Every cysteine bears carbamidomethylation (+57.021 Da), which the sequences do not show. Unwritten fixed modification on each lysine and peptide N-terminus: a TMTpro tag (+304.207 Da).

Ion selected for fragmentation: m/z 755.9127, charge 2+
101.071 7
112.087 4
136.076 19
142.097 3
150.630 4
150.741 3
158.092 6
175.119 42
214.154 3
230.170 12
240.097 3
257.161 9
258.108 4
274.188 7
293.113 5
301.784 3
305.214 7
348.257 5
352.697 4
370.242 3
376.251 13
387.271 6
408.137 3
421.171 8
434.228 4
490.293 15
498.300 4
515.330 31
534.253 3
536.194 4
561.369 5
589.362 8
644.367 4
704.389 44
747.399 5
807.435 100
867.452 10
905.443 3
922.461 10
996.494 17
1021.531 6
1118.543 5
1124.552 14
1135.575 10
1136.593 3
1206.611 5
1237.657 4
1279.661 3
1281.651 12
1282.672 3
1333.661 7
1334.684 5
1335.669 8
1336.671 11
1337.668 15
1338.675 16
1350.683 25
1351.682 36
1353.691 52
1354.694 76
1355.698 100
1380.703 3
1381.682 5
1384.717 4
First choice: ANVDYEQIVR (confident)
Formula: C60[13C]7H108N16[15N]2O21
Error: -0.2 ppm
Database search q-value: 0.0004
Protein match: S-adenosylmethionine synthase 4 (METK4, Q9LUT2)
Position in protein: 61-70
Observed mass: 1509.811 Da
Stretches of unproven order: none
Annotation: immonium Q at 101.071, immonium R-NH3 at 112.087, immonium Y at 136.076, y1-NH3 at 158.092, y1 at 175.119, internal EQ-H2O at 240.097, y2-NH3 at 257.161, internal EQ at 258.108, y2 at 274.188, internal YE at 293.113, whole tag at 305.214, a1 at 348.257, y3-NH3 at 370.242, b1 at 376.251, y3 at 387.271, internal DYE at 408.137, internal YEQ at 421.171, b2 at 490.293, y4-NH3 at 498.300, y4 at 515.330, internal YEQI at 534.253, internal DYEQ at 536.194, a3 at 561.369, b3 at 589.362, y5 at 644.367, b4 at 704.389, precursor-NH3^2+ at 747.399, y6 at 807.435, b5 at 867.452, y7-NH3 at 905.443, y7 at 922.461, b6 at 996.494, y8 at 1021.531, y9-NH3 at 1118.543, b7 at 1124.552, y9 at 1135.575

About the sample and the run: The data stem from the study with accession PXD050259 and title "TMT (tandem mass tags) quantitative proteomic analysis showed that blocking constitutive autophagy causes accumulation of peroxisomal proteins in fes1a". Organism of origin: Arabidopsis thaliana. Digestion: trypsin. The spectra come from Q Exactive HF, and fragmentation was by HCD.